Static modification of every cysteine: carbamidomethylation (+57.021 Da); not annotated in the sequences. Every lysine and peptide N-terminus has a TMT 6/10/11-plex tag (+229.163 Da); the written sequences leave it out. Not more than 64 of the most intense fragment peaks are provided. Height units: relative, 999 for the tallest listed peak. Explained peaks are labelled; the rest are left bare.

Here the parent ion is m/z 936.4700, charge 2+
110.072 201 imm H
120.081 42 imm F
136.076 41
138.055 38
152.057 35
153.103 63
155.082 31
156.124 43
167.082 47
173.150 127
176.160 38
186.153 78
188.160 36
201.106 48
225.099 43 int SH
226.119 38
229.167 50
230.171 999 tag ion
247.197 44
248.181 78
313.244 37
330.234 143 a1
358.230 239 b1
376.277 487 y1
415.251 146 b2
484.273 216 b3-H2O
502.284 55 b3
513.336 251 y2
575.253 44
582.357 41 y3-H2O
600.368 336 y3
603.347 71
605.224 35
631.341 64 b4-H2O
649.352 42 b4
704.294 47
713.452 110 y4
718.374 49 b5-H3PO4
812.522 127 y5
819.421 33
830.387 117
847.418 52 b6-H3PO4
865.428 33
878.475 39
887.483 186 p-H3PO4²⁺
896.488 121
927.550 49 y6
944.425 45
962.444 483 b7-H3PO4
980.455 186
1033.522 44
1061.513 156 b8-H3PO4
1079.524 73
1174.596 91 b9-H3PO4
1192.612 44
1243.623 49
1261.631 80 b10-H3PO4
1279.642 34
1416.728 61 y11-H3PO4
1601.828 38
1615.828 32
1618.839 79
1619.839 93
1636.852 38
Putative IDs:
#1 QGSFS[Phospho]EDVISHK 75%
#2 QGS[Phospho]FSEDVISHK 20%
Protein match: Microtubule-actin cross-linking factor 1, isoforms 1/2/3/4 (Macf1, Q9QXZ0)
Location: 3887-3898
Species: Mus musculus
Observed mass: 1870.925 Da

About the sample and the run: Origin (species): Mus musculus. Conditions of this sample: strain: C57BL/6J; material: pancreatic islets.